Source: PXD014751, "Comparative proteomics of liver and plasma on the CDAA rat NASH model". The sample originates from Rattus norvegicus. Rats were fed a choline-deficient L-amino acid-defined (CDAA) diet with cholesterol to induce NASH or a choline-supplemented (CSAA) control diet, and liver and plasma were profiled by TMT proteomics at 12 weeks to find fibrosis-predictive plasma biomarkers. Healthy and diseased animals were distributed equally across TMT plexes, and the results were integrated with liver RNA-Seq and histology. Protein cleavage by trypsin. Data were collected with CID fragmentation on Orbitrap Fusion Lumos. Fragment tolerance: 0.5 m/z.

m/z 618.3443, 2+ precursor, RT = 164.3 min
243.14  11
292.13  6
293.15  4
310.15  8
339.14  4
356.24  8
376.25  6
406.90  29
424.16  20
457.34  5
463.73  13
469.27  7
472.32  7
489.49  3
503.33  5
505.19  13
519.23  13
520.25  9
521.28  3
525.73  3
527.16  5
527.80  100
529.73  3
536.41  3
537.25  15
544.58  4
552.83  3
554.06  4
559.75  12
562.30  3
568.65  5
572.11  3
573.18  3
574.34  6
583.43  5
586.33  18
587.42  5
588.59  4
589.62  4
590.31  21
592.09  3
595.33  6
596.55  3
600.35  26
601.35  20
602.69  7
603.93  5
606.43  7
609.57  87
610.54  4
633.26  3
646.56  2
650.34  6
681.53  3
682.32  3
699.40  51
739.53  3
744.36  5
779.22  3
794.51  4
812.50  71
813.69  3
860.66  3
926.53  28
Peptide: (+229.16)-QVEILNQY (99%)
Calculated mass: 1234.6760 Da
Bond coverage: 5 of 7
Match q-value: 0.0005
Observed mass: 1234.674 Da
Peaks accounted for: 310.15 is y2+ +QY; 424.16 is y3+ +N; 537.25 is y4+ +L; 650.34 is y5+ +I; 457.34 is b2+ +(+229.16)-QV; 586.33 is b3+ +E; 699.40 is b4+ +I; 812.50 is b5+ +L; 926.53 is b6+ +N; 292.13 is y2-H2O+; 519.23 is y4-H2O+; 633.26 is y5-NH3+; 794.51 is b5-H2O+; 609.57 is p-H2O++; 587.42 is b3+ isotope; 813.69 is b5+ isotope